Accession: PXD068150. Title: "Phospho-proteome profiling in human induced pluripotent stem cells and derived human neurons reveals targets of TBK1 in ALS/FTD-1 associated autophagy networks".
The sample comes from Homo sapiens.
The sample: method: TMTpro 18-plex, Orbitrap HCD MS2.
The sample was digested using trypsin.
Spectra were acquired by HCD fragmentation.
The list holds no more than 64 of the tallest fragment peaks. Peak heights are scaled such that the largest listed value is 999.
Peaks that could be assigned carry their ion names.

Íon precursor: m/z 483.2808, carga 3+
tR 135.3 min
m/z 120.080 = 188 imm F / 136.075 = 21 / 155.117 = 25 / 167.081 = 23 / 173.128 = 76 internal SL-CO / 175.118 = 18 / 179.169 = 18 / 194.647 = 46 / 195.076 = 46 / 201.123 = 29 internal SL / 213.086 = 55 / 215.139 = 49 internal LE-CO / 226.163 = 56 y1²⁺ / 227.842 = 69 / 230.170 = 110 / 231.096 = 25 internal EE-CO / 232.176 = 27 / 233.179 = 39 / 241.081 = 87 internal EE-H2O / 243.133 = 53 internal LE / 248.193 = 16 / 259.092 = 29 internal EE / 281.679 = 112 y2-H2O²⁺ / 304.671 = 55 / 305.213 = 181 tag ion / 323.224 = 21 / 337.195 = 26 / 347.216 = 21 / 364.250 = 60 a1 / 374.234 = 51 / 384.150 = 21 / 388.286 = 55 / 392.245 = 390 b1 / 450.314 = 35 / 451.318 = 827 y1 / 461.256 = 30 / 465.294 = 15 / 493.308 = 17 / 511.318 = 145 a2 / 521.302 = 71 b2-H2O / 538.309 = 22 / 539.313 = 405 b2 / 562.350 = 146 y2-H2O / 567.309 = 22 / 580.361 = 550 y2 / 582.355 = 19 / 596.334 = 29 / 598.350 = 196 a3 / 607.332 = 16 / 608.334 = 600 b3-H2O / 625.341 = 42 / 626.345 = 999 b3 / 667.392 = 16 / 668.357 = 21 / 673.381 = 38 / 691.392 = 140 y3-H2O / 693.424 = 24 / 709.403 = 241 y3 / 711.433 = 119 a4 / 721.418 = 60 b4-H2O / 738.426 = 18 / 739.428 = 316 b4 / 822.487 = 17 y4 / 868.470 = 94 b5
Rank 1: [TMTpro]-SFSLEEK[TMTpro]
Assignment confidence: 99%
PTMs: a TMTpro tag on the N-terminus and a TMTpro tag on K7 | Chemical formula: C53[13C]14H108N10[15N]4O20 | Calculated mass: 1446.8215 Da | Share of listed intensity explained: 85% | Bond coverage: 6 of 6 | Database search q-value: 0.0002 | Source protein: PIN2/TERF1-interacting telomerase inhibitor 1 (PINX1, Q96BK5) | Residues: 110-116 | Neutral mass: 1446.821 Da | Residues whose order the peaks leave open: none